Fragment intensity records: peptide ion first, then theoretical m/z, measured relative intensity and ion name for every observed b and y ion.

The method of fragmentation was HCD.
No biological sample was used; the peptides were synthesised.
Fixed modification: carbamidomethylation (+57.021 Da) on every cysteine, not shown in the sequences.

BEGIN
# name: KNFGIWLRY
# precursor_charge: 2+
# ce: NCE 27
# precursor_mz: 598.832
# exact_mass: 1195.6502
MZ: 182.081; rel: 4; label: y1
MZ: 243.145; rel: 10; label: b2
MZ: 338.182; rel: 10; label: y2
MZ: 390.214; rel: 7; label: b3
MZ: 447.235; rel: 2; label: b4
MZ: 451.266; rel: 7; label: y3
MZ: 508.295; rel: 12; label: b8++
MZ: 534.785; rel: 1; label: y8++
MZ: 560.319; rel: 8; label: b5
MZ: 637.346; rel: 34; label: y4
MZ: 746.398; rel: 3; label: b6
MZ: 750.430; rel: 10; label: y5
MZ: 807.451; rel: 45; label: y6
MZ: 859.482; rel: 2; label: b7
MZ: 954.520; rel: 65; label: y7
MZ: 1068.562; rel: 100; label: y8
END

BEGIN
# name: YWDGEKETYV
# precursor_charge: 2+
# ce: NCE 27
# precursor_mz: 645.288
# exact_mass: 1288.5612
MZ: 118.086; rel: 23; label: y1
MZ: 281.150; rel: 27; label: y2
MZ: 350.150; rel: 53; label: b2
MZ: 563.756; rel: 11; label: y9++
MZ: 639.335; rel: 10; label: y5
MZ: 825.399; rel: 23; label: y7
MZ: 940.426; rel: 100; label: y8
MZ: 1009.426; rel: 38; label: b8
MZ: 1126.505; rel: 24; label: y9
MZ: 1172.490; rel: 24; label: b9
END

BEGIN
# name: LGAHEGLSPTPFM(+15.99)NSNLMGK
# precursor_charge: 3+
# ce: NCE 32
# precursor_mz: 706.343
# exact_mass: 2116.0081
MZ: 147.113; rel: 20; label: y1
MZ: 171.113; rel: 21; label: b2
MZ: 204.134; rel: 49; label: y2
MZ: 335.175; rel: 33; label: y3
MZ: 379.209; rel: 18; label: b4
MZ: 383.198; rel: 3; label: b8++
MZ: 431.725; rel: 17; label: b9++
MZ: 448.259; rel: 8; label: y4
MZ: 482.248; rel: 9; label: b10++
MZ: 508.251; rel: 34; label: b5
MZ: 529.244; rel: 7; label: y9++
MZ: 562.302; rel: 11; label: y5
MZ: 565.273; rel: 27; label: b6
MZ: 577.770; rel: 84; label: y10++
MZ: 649.334; rel: 21; label: y6
MZ: 678.357; rel: 40; label: b7
MZ: 763.377; rel: 34; label: y7
MZ: 765.389; rel: 100; label: b8
MZ: 862.442; rel: 5; label: b9
MZ: 910.412; rel: 36; label: y8
MZ: 963.489; rel: 36; label: b10
MZ: 1057.480; rel: 20; label: y9
MZ: 1154.533; rel: 42; label: y10
MZ: 1255.581; rel: 3; label: y11
END

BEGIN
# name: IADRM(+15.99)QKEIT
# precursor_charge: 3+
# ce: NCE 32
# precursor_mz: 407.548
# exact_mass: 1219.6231
MZ: 120.066; rel: 47; label: y1
MZ: 185.128; rel: 19; label: b2
MZ: 233.150; rel: 30; label: y2
MZ: 461.245; rel: 18; label: y7++
MZ: 494.748; rel: 100; label: b8++
MZ: 518.758; rel: 23; label: y8++
MZ: 554.277; rel: 68; label: y9++
END

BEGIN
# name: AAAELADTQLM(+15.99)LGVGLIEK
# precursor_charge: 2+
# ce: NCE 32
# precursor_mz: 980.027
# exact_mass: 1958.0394
MZ: 143.081; rel: 40; label: b2
MZ: 147.113; rel: 17; label: y1
MZ: 214.119; rel: 62; label: b3
MZ: 276.155; rel: 38; label: y2
MZ: 343.161; rel: 82; label: b4
MZ: 389.239; rel: 40; label: y3
MZ: 456.245; rel: 60; label: b5
MZ: 502.324; rel: 14; label: y4
MZ: 527.282; rel: 26; label: b6
MZ: 559.345; rel: 100; label: y5
MZ: 642.309; rel: 8; label: b7
MZ: 658.413; rel: 23; label: y6
MZ: 715.435; rel: 83; label: y7
MZ: 743.357; rel: 15; label: b8
MZ: 828.519; rel: 48; label: y8
MZ: 871.416; rel: 15; label: b9
MZ: 975.554; rel: 49; label: y9
MZ: 984.500; rel: 11; label: b10
MZ: 1088.638; rel: 49; label: y10
MZ: 1131.535; rel: 7; label: b11
MZ: 1216.697; rel: 18; label: y11
MZ: 1317.745; rel: 46; label: y12
MZ: 1432.772; rel: 63; label: y13
MZ: 1503.809; rel: 53; label: y14
MZ: 1616.893; rel: 13; label: y15
END

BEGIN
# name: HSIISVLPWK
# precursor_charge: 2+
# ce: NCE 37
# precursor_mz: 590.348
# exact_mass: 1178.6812
MZ: 147.113; rel: 18; label: y1
MZ: 225.098; rel: 54; label: b2
MZ: 333.192; rel: 34; label: y2
MZ: 338.182; rel: 21; label: b3
MZ: 365.218; rel: 1; label: y6++
MZ: 375.729; rel: 1; label: b7++
MZ: 430.245; rel: 100; label: y3
MZ: 451.266; rel: 15; label: b4
MZ: 538.298; rel: 13; label: b5
MZ: 543.329; rel: 14; label: y4
MZ: 637.367; rel: 23; label: b6
MZ: 642.397; rel: 2; label: y5
MZ: 729.429; rel: 8; label: y6
MZ: 750.451; rel: 22; label: b7
MZ: 842.513; rel: 7; label: y7
MZ: 955.598; rel: 6; label: y8
MZ: 1042.630; rel: 9; label: y9
END

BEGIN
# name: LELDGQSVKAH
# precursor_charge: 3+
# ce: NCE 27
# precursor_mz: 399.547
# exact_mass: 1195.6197
MZ: 156.077; rel: 49; label: y1
MZ: 227.114; rel: 21; label: y2
MZ: 243.134; rel: 64; label: b2
MZ: 271.158; rel: 4; label: y5++
MZ: 335.188; rel: 4; label: y6++
MZ: 355.209; rel: 25; label: y3
MZ: 356.218; rel: 6; label: b3
MZ: 363.698; rel: 53; label: y7++
MZ: 421.212; rel: 68; label: y8++
MZ: 454.277; rel: 19; label: y4
MZ: 471.245; rel: 2; label: b4
MZ: 477.754; rel: 100; label: y9++
MZ: 541.309; rel: 68; label: y5
MZ: 542.275; rel: 34; label: y10++
MZ: 669.368; rel: 7; label: y6
MZ: 726.389; rel: 44; label: y7
MZ: 841.416; rel: 50; label: y8
MZ: 842.425; rel: 18; label: b8
END

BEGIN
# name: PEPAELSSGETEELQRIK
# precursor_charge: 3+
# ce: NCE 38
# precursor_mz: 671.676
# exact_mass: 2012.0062
MZ: 147.113; rel: 32; label: y1
MZ: 227.103; rel: 100; label: b2
MZ: 324.155; rel: 7; label: b3
MZ: 395.193; rel: 7; label: b4
MZ: 416.298; rel: 25; label: y3
MZ: 508.790; rel: 7; label: y8++
MZ: 524.235; rel: 15; label: b5
MZ: 544.357; rel: 30; label: y4
MZ: 601.822; rel: 14; label: y10++
MZ: 637.319; rel: 11; label: b6
MZ: 645.338; rel: 16; label: y11++
MZ: 657.441; rel: 37; label: y5
MZ: 688.854; rel: 36; label: y12++
MZ: 745.396; rel: 29; label: y13++
MZ: 786.483; rel: 41; label: y6
MZ: 809.918; rel: 18; label: y14++
MZ: 845.436; rel: 23; label: y15++
MZ: 893.963; rel: 20; label: y16++
MZ: 915.526; rel: 25; label: y7
MZ: 1016.573; rel: 31; label: y8
MZ: 1145.616; rel: 11; label: y9
MZ: 1202.638; rel: 29; label: y10
MZ: 1289.670; rel: 31; label: y11
MZ: 1376.702; rel: 51; label: y12
MZ: 1489.786; rel: 17; label: y13
END

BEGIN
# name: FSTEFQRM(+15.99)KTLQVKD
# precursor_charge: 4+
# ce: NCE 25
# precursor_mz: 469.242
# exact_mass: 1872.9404
MZ: 134.045; rel: 4; label: y1
MZ: 235.108; rel: 10; label: b2
MZ: 262.140; rel: 3; label: y2
MZ: 361.208; rel: 1; label: y3
MZ: 462.568; rel: 1; label: b11+++
MZ: 470.590; rel: 3; label: y11+++
MZ: 489.267; rel: 1; label: y4
MZ: 513.605; rel: 8; label: y12+++
MZ: 547.287; rel: 68; label: y13+++
MZ: 567.819; rel: 1; label: y9++
MZ: 576.298; rel: 100; label: y14+++
MZ: 602.351; rel: 1; label: y5
MZ: 631.848; rel: 1; label: y10++
MZ: 703.398; rel: 2; label: y6
MZ: 705.382; rel: 5; label: y11++
MZ: 769.903; rel: 3; label: y12++
END